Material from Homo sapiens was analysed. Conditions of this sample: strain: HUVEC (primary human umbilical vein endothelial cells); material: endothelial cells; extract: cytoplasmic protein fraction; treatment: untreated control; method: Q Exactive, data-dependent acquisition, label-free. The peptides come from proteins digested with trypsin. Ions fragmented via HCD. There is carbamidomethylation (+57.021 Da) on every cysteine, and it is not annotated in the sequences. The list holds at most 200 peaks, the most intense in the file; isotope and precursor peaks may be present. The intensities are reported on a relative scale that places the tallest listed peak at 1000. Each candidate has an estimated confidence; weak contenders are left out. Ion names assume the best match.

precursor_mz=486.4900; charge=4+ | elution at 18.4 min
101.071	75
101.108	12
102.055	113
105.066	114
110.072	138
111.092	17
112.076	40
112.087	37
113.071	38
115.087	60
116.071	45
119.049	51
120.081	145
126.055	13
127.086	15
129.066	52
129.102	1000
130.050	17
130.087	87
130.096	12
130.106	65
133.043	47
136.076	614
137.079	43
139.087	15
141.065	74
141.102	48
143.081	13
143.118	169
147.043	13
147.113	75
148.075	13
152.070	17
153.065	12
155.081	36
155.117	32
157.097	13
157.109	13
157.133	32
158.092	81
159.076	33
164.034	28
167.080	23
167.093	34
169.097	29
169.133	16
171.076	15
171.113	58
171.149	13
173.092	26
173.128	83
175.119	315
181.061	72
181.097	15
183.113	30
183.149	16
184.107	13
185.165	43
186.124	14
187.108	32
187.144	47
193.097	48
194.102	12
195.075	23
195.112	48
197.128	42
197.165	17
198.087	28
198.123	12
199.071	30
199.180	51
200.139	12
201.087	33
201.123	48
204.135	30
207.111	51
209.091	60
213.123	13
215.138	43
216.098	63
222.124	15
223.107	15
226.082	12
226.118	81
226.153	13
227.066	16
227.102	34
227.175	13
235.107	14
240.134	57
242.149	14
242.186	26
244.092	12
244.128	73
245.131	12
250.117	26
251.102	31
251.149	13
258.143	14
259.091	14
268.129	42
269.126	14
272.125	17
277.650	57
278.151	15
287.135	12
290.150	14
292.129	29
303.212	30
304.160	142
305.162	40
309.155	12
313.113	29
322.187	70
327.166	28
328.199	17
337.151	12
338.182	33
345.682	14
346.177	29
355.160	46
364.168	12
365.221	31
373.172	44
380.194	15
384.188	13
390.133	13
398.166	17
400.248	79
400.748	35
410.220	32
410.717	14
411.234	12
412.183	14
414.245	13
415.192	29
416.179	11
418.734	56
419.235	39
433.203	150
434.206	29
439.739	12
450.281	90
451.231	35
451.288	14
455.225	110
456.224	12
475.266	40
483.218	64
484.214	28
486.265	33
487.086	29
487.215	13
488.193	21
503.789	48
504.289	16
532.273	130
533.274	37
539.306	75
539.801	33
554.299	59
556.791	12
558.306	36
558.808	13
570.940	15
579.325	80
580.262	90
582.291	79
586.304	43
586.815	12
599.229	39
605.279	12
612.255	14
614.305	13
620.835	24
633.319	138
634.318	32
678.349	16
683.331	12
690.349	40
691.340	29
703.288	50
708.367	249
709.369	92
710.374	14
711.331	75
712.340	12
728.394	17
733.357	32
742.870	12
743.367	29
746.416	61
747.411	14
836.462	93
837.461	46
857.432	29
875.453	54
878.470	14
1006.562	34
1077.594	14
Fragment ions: 101.07 -> immonium Q, 101.11 -> immonium K, 102.06 -> immonium E, 112.09 -> immonium R-17, 120.08 -> immonium F, 129.10 -> y1-18, 130.09 -> y1-17, 136.08 -> immonium Y, 137.08 -> immonium Y M+1, 147.11 -> y1, 198.09 -> b2-18, 199.07 -> b2-17, 216.10 -> b2, 242.15 -> internal-AGL, 292.13 -> internal-YAG, 303.21 -> y2, 313.11 -> b3-18, 345.68 -> y5-18(2+), 346.18 -> y5-17(2+), 355.16 -> internal-N(+0.98)KE-18, 373.17 -> internal-N(+0.98)KE, 410.22 -> y6-17(2+), 418.73 -> y6(2+), 419.24 -> y6(2+) M+1, 450.28 -> y3, 451.29 -> y3 M+1, 503.79 -> y8(2+), 504.29 -> y8(2+) M+1, 539.31 -> y9(2+), 579.33 -> y4, 620.84 -> y10(2+), 678.35 -> y11(2+), 691.34 -> y5-17, 703.29 -> b6, 708.37 -> y5, 709.37 -> y5 M+1, 710.37 -> y5 M+2, 742.87 -> y12(2+), 836.46 -> y6, 837.46 -> y6 M+1, 1006.56 -> y8
What it could be:
- SQN(+0.98)KEDYAGLKEEFRK (85%)
Molecular formula: C84H131N23O30 | Calculated monoisotopic mass: 1941.9432 Da | Backbone bonds with an ion: 12 of 15 | Source protein: Glutathione S-transferase omega-1 (GSTO1, P78417) | Protein's organism: Homo sapiens | Neutral mass: 1941.931 Da | Residues whose order the peaks leave open: S1-Q2, N3-K4, G9-L10